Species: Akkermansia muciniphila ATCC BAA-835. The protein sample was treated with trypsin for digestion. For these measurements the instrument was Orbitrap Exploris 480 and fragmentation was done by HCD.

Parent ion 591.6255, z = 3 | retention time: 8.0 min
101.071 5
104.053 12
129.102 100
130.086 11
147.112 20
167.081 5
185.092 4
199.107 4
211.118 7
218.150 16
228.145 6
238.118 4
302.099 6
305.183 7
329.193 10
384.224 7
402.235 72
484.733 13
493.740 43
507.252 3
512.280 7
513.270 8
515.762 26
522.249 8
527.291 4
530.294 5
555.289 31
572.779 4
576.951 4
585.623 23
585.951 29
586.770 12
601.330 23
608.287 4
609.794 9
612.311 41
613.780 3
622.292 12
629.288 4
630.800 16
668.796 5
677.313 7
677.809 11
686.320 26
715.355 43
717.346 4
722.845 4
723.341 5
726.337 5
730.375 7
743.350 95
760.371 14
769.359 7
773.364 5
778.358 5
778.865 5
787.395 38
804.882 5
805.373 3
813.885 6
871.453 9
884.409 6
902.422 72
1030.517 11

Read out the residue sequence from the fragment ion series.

In neutral form, the 3+ precursor at m/z 591.6255 has a mass of 1771.855 Da.

y series (read from the C-terminus; start 19.018, water plus a proton):
y1 147.112: +128.094 = K
y2 218.150: +71.038 = A
y3 305.183: +87.033 = S
y4 402.235: +97.052 = P
y5 530.294: +128.059 = Q
y6 601.330: +71.036 = A
y7 730.375: +129.045 = E
y8 787.395: +57.020 = G
y9 902.422: +115.027 = D
y10 1030.517: +128.095 = K
MH+ minus the last y ion: 742.34 = a stretch of undetermined residues

Reading the b ions from the N-terminus, with a proton (1.007) as the start:
b2 228.145: +227.138 = a gap that could be A + R, or L/I + N, or Q + V
b3 329.193: +101.048 = T
b5 555.289: +226.096 = a gap that could be E + P
b6 612.311: +57.022 = G
b7 743.350: +131.039 = M
b8 871.453: +128.103 = K

So far the sequence reads [227.138 Da]T[226.096 Da]GMKDGEAQPSAK, with masses in place of the unread parts.

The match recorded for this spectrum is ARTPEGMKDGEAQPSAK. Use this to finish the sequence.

The gap of 227.138 is AR, calculated 227.138.
The gap of 226.096 is PE, calculated 226.095.
Whole peptide: calculated 1771.852 Da, measured 1771.855.

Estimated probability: 99%
Fragment assignments: 147.112 y1+, 218.150 y2+, 305.183 y3+, 402.235 y4+, 530.294 y5+, 601.330 y6+, 730.375 y7+, 787.395 y8+, 902.422 y9+, 1030.517 y10+, 515.762 y10++, 609.794 y12++, 722.845 y14++, 773.364 y15++, 228.145 b2+, 329.193 b3+, 555.289 b5+, 612.311 b6+, 743.350 b7+, 871.453 b8+, 493.740 b9++, 522.249 b10++, 586.770 b11++, 622.292 b12++, 686.320 b13++, 778.358 b15++, 813.885 b16++, 129.102 y1-H2O+, 130.086 y1-NH3+, 384.224 y4-H2O+, 512.280 y5-H2O+, 513.270 y5-NH3+, 884.409 y9-H2O+, 507.252 y10-NH3++, 211.118 b2-NH3+, 484.733 b9-H2O++, 613.780 b12-NH3++, 677.313 b13-H2O++, 677.809 b13-NH3++, 769.359 b15-H2O++, 804.882 b16-H2O++, 805.373 b16-NH3++, 527.291 a5+, 715.355 a7+, 585.623 precursor-H2O+++, 585.951 precursor-NH3+++, 167.081 int PS-H2O, 185.092 int PS, 199.107 int TP, 302.099 int DGE, 101.071 imm. Q, 104.053 imm. M, 723.341 y14++ iso1, 778.865 b15++ iso1